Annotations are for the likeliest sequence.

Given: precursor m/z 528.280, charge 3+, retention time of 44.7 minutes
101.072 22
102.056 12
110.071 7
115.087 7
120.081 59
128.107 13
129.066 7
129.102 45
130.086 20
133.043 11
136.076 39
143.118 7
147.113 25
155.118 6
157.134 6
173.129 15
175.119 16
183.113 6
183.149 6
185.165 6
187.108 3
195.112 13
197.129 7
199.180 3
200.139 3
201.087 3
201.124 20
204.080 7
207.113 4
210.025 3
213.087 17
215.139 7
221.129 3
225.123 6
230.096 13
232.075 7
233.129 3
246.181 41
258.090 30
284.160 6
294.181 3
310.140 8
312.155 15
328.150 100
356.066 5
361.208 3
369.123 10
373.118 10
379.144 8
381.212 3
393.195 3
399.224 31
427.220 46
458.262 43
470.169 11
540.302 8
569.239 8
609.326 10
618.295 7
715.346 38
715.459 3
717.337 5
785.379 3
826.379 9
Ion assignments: y1 +K 147.11 | y2 +V 246.18 | y3 +D 361.21 | y4 +P 458.26 | y5 +C[Carbamidomethyl] 618.30 | y6 +P 715.35 | b3 +[Acetyl]-LGD 328.15 | b4 +V 427.22 | b5 +I 540.30 | y1-H2O 129.10 | y1-NH3 130.09 | y7-NH3 826.38 | b2-H2O 195.11 | b3-H2O 310.14 | b6-H2O 609.33 | a1 128.11 | a4 399.22 | internal IS-CO 173.13 | internal IS-H2O 183.11 | internal IS 201.12 | internal PD 213.09 | internal PC[Carbamidomethyl]-CO 230.10 | internal PC[Carbamidomethyl] 258.09 | internal PDV 312.16 | internal C[Carbamidomethyl]PD 373.12 | internal PC[Carbamidomethyl]PD 470.17 | internal PC[Carbamidomethyl]PDV 569.24 | Q immonium 101.07 | C(cam) immonium 133.04
Plausible peptides:
1) [Acetyl]-LGDVISIQPC[Carbamidomethyl]PDVK	0.90
Modified residues: acetylation on the N-terminus and carbamidomethylation on C10 | Calculated mass: 1581.8072 Da | Matched intensity: 69% | Bond coverage: 9 of 13 | Protein: Transitional endoplasmic reticulum ATPase (VCP, P55072) | Location: 96-109 | Species: Homo sapiens | Observed mass: 1581.818 Da | Residues the ladder does not order: L1-D3, S6-Q8

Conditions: This one is from Homo sapiens. Recorded for this sample: material: ejaculated spermatozoa. The proteins were cleaved with trypsin. Peptides were fragmented with HCD.